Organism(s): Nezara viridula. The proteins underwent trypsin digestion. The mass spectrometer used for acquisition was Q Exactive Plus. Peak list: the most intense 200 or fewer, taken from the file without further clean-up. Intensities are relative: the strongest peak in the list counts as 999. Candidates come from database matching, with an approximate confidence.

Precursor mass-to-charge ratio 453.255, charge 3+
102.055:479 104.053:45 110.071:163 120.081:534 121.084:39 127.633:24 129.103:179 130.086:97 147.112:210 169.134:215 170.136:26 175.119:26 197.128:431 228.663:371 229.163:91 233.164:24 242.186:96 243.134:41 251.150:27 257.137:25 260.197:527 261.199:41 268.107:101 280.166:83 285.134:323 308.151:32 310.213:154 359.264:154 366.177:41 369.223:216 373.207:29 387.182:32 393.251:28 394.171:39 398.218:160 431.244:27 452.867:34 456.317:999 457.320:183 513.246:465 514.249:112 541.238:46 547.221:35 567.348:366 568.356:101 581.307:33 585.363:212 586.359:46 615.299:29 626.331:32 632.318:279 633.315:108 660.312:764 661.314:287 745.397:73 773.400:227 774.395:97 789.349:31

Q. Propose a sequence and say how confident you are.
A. FHLDFLEPVLK
Posterior probability: 0.99

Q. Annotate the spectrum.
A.
147.112  y1
260.197  y2
359.264  y3
456.317  y4
228.663  y4^2
585.363  y5
285.134  b2
398.218  b3
513.246  b4
660.312  b5
773.400  b6
129.103  y1-H2O
130.086  y1-NH3
242.186  y2-H2O
567.348  y5-H2O
257.137  a2
632.318  a5
745.397  a6
169.134  int PV-CO
197.128  int PV
243.134  int LE
251.150  int HL
310.213  int PVL
366.177  int HLD
102.055  Imm-E
110.071  Imm-H
120.081  Imm-F
121.084  Imm-F 13C
170.136  int PV-CO 13C
229.163  y4^2 13C
261.199  y2 13C
457.320  y4 13C
514.249  b4 13C
568.356  y5-H2O 13C
661.314  b5 13C

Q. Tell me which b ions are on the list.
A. b2, b3, b4, b5 and b6.